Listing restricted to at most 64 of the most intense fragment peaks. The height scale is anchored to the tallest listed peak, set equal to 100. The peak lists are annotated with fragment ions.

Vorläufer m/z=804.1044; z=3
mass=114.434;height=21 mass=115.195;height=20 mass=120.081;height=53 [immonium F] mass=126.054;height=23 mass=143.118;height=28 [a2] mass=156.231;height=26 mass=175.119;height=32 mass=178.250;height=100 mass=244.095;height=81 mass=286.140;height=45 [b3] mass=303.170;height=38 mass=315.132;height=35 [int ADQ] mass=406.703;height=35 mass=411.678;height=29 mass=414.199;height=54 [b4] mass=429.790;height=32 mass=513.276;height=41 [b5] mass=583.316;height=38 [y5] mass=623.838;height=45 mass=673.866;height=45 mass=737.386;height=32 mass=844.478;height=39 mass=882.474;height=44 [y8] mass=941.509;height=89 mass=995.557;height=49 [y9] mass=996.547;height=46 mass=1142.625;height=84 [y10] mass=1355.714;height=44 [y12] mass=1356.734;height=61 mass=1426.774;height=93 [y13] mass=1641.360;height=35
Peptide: VADQVASTLVANVFLEAVHEAVK [fairly high]
Elemental formula: C108H176N28O34
Error: +0.4 ppm
Cleavages seen: 9 of 22
Protein match: Titin homolog (ttn-1, G4SLH0)
Species: Caenorhabditis elegans
Measured neutral mass: 2409.291 Da

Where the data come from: Species of origin: Caenorhabditis elegans. The enzyme used for digestion was trypsin. Spectra were acquired by HCD fragmentation; the instrument was Orbitrap Fusion Lumos.